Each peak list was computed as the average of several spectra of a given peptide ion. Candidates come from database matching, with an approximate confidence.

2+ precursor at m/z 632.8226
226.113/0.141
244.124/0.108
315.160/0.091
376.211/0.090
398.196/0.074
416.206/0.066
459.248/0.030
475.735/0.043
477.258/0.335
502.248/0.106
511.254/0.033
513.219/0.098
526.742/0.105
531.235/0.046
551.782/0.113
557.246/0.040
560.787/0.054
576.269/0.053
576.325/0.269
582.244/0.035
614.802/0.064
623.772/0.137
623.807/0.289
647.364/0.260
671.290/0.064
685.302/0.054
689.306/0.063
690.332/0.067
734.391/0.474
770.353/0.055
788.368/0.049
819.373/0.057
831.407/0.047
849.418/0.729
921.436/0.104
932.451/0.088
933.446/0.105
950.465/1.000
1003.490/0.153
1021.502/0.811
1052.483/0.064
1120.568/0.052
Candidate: GSVATDSAVTQTK [0.99]
Modifications: none
Cleavages seen: 9 of 12
Order taken from the database: G1-S2, Q11-K13
Matched peaks: 376.211 y3, 477.258 y4, 576.325 y5, 647.364 y6, 734.391 y7, 849.418 y8, 950.465 y9, 475.735 y9 2+, 1021.502 y10, 511.254 y10 2+, 1120.568 y11, 560.787 y11 2+, 244.124 b3, 315.160 b4, 416.206 b5, 531.235 b6, 689.306 b8, 788.368 b9, 459.248 y4-H2O, 831.407 y8-H2O, 932.451 y9-H2O, 933.446 y9-NH3, 1003.490 y10-H2O, 502.248 y10-H2O 2+, 551.782 y11-H2O 2+, 226.113 b3-H2O, 398.196 b5-H2O, 513.219 b6-H2O, 671.290 b8-H2O, 770.353 b9-H2O, 623.807 parent-H2O 2+

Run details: Sample source (organism): Zea mays. Acquired with CID fragmentation.